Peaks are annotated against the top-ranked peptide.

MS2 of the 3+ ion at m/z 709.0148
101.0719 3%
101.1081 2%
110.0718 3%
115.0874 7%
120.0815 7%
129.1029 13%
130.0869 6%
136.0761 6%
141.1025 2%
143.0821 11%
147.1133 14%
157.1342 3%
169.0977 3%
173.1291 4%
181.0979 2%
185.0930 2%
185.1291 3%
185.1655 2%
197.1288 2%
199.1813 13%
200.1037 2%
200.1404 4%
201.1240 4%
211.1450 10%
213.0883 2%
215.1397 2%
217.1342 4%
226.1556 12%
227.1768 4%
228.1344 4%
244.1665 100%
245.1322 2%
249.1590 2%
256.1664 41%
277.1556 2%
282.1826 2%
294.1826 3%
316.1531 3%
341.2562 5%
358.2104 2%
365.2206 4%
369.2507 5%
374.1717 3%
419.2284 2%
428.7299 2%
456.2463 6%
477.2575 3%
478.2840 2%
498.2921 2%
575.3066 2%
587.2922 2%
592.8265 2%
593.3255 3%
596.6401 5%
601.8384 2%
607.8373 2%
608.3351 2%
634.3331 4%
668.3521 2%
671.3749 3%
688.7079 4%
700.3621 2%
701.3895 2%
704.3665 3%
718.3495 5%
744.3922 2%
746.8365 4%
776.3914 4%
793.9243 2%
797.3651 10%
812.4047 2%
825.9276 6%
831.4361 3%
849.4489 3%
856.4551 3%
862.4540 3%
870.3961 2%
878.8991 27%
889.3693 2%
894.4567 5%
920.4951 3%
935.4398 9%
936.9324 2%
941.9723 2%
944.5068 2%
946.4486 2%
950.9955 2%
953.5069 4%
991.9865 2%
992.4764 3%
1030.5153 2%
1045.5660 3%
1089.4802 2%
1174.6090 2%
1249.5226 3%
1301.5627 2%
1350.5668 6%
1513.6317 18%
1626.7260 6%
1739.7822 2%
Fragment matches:
| m/z | ion |
|---|---|
| 101.0719 | imm. Q |
| 101.1081 | imm. K |
| 115.0874 | a2 |
| 129.1029 | y1-H2O |
| 130.0869 | y1-NH3 |
| 136.0761 | imm. Y |
| 143.0821 | b2 |
| 147.1133 | y1 |
| 157.1342 | int AL-CO |
| 173.1291 | int TV-CO |
| 185.0930 | int PD-CO |
| 185.1291 | int AL |
| 199.1813 | int LI-CO |
| 201.1240 | int TV |
| 213.0883 | int PD |
| 226.1556 | y2-H2O |
| 227.1768 | int LI |
| 244.1665 | y2 |
| 249.1590 | int IY-CO |
| 256.1664 | b3 |
| 277.1556 | int IY |
| 341.2562 | a4 |
| 369.2507 | b4 |
| 456.2463 | y4 |
| 587.2922 | y5 |
| 746.8365 | y12++ |
| 797.3651 | y13++ |
| 878.8991 | y14++ |
| 935.4398 | y15++ |
| 991.9865 | y16++ |
Ranking: {"AALIYTC(+57.02)TVC(+57.02)RTQMPDPK": 0.99}
Mods: carbamidomethylation on C7 and carbamidomethylation on C10
Monoisotopic mass: 2124.0166 Da
Mass error: +2.8 ppm
Matched intensity: 59%
Bonds covered: 9 of 17
Protein: Zinc finger protein 706 (ZNF706, Q9Y5V0)
Organism: Homo sapiens
Observed mass: 2124.023 Da
Residues whose order the peaks leave open: C7-Q13, P15-D16

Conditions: Sampled organism(s): Homo sapiens. Recorded for this sample: material: colorectal tissue, microdissected cells (FFPE); clinical group: cancer. Enzymatic digestion was performed using trypsin. Frag. method: HCD.